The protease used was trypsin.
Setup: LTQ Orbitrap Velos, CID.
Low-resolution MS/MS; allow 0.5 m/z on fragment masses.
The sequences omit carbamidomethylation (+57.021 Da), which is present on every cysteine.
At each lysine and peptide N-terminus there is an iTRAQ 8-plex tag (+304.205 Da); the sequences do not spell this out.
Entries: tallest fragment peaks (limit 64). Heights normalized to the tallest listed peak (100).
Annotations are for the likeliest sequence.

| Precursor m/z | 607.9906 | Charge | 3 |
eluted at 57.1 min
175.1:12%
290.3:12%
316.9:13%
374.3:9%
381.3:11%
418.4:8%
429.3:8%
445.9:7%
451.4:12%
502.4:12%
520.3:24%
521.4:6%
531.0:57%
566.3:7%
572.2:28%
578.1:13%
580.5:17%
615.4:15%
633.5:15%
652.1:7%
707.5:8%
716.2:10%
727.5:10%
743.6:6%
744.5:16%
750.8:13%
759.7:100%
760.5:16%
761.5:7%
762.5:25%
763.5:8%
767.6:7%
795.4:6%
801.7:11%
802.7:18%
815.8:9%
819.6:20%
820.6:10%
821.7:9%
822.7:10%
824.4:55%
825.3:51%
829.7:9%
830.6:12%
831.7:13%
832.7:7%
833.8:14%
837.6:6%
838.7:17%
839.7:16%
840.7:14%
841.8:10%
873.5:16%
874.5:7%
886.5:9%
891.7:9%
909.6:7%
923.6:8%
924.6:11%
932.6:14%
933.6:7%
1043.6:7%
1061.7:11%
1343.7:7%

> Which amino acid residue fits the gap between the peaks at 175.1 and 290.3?
With a residue mass of 115.0, aspartate (D) matches the gap of 115.2.

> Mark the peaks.
175.1 y1 +R, 290.3 y2 +D, 316.9 y5++ +SVR, 381.3 y6++ +E, 445.9 y7++ +E, 531.0 y9++ +GL, 652.1 y11++ +LE, 716.2 y12++ +Q, 520.3 b2 +SQ, 633.5 b3 +L, 762.5 b4 +E, 819.6 b5 +G, 932.6 b6 +L, 1061.7 b7 +E, 824.4 b12++, 743.6 y6-H2O, 873.5 y7-NH3, 502.4 y8++ or b2-H2O, 615.4 b3-H2O or y5-NH3, 744.5 b4-H2O or y6-NH3, 521.4 b2 M+1, 763.5 b4 M+1, 820.6 b5 M+1, 874.5 y7-NH3 M+1, 933.6 b6 M+1

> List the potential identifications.
1. SQLEGLEESVRDR, confident, 99%